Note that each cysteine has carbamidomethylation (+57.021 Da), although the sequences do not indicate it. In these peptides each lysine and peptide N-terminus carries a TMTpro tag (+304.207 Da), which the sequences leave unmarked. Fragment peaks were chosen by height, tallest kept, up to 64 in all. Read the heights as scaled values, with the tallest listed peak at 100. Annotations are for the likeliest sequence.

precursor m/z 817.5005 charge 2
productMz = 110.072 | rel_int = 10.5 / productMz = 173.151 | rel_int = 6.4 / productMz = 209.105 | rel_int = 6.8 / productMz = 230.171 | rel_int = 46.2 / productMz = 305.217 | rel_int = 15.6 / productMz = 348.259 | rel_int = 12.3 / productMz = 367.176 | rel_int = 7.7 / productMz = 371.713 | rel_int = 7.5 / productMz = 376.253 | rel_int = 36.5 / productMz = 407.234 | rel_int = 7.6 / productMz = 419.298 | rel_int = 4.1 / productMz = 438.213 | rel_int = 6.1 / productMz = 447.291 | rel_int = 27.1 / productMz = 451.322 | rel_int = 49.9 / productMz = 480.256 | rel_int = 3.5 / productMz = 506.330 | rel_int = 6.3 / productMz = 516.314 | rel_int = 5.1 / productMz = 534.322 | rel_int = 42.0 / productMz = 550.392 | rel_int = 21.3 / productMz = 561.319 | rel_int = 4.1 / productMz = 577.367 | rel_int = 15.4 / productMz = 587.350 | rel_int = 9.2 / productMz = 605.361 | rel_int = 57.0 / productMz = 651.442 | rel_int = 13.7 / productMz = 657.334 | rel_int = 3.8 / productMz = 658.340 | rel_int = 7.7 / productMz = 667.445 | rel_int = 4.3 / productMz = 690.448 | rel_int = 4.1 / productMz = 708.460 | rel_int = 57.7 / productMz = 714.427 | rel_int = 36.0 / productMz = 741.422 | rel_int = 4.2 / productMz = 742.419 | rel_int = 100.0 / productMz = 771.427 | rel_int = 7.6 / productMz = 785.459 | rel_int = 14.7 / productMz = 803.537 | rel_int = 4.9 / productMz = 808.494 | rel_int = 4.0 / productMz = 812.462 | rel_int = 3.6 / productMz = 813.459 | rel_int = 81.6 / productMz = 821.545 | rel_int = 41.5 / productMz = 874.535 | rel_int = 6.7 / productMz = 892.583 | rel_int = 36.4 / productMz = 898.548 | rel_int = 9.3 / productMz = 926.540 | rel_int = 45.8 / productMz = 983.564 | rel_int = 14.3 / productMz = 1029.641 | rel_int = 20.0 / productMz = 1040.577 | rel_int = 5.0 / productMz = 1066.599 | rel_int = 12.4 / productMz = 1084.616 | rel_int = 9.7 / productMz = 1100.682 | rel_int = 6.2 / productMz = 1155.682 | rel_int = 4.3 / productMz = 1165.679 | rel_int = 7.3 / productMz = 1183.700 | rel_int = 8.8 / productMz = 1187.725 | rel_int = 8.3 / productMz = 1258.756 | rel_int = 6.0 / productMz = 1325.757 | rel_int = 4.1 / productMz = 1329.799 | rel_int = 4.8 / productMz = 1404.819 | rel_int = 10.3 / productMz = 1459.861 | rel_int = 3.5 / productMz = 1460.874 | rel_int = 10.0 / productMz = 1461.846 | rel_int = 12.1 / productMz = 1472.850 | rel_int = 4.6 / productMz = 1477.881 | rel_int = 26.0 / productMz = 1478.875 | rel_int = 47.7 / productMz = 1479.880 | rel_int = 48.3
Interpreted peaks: 451.322 y1 +K | 550.392 y2 +V | 651.442 y3 +T | 708.460 y4 +G | 821.545 y5 +I | 892.583 y6 +A | 1029.641 y7 +H | 1100.682 y8 +A | 1258.756 y10 +AS | 376.253 b1 +A | 447.291 b2 +A | 534.322 b3 +S | 605.361 b4 +A | 742.419 b5 +H | 371.713 b5++ | 813.459 b6 +A | 407.234 b6++ | 926.540 b7 +I | 983.564 b8 +G | 1084.616 b9 +T | 690.448 y4-H2O | 803.537 y5-H2O | 516.314 b3-H2O | 587.350 b4-H2O | 1066.599 b9-H2O | 1165.679 b10-H2O | 348.259 a1 | 419.298 a2 | 506.330 a3 | 577.367 a4 | 714.427 a5 | 785.459 a6 | 898.548 a7 | 808.494 prec-H2O++ | 209.105 internal AH | 367.176 internal ASAH | 110.072 Imm-H | 305.217 whole tag
Sequence: AASAHAIGTVK (confidence 0.99)
Molecular formula: C60[13C]14H126N16[15N]4O20; Theoretical neutral mass: 1632.9808 Da; Precursor error: +3.4 ppm; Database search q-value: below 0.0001; From protein: cAMP-dependent protein kinase type II-beta regulatory subunit (Prkar2b, P31324); Residues: 360-370; Taxon: Mus musculus

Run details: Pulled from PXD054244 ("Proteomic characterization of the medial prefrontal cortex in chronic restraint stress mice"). Material from Mus musculus was analysed. Sample details: material: medial prefrontal cortex. The protein sample was treated with trypsin for digestion. Measured on Orbitrap Fusion Lumos.